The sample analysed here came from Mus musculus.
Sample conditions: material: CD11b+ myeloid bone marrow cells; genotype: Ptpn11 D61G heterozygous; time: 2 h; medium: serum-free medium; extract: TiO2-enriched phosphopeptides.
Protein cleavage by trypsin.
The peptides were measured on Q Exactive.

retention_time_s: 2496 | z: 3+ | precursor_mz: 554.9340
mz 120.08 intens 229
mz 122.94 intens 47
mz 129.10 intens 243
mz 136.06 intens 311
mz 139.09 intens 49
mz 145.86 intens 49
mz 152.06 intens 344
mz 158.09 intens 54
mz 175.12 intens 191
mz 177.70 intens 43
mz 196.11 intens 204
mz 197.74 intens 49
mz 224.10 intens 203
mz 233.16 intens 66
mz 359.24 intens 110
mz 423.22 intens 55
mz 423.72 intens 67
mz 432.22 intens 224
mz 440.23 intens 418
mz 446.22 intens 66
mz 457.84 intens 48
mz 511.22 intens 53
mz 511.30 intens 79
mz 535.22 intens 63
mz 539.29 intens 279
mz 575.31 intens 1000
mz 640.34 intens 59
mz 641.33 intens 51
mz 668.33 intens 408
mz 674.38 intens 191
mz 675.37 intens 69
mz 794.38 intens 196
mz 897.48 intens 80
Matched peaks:
  175.12 y1
  359.24 y3
  575.31 y5
  674.38 y6
  440.23 b4
  539.29 b5
  668.33 b6
  158.09 y1-NH3
  897.48 y9-H3PO4
  794.38 b8-H3PO4
  446.22 b9-H3PO4^2
  511.30 a5
  640.34 a6
Candidate sequences:
* RGPEVEGS(+79.97)PVSEALR | 0.99
Theoretical neutral mass: 1661.7774 Da
Explained intensity: 56%
Cleavages seen: 7 of 14
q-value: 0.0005
Order not fixed by the main ion series: R1-E4, G7-P9, S11-E12, A13-L14